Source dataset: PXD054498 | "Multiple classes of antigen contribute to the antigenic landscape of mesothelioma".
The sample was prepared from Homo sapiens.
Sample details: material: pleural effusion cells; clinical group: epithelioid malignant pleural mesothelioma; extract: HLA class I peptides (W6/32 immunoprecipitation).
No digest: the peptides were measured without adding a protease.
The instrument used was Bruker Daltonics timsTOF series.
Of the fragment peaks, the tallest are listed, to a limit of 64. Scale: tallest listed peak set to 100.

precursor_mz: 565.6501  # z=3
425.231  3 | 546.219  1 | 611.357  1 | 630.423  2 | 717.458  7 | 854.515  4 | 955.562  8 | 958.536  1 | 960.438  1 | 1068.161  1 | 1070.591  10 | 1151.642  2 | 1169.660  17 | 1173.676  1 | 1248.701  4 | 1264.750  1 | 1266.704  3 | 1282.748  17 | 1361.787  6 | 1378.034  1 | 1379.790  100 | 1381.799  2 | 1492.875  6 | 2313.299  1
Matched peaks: 630.423 (y5), 717.458 (y6 +S), 854.515 (y7 +H), 955.562 (y8 +T), 1070.591 (y9 +D), 1169.660 (y10 +V), 1282.748 (y11 +L), 1379.790 (y12 +P), 1492.875 (y13 +L), 1151.642 (y10-H2O), 1361.787 (y12-H2O), 425.231 (internal-PLVD)
Peptide: DSLPLVDTHSKRTLL
Conf.: 0.99
Monoisotopic mass: 1693.9363 Da | Bonds covered: 9 of 14 | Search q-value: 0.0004 | Protein: Vimentin (VIM, P08670) | Protein positions: 429-443 | Measured neutral mass: 1693.928 Da | Order not shown by the fragments: D1-S2, K11-L15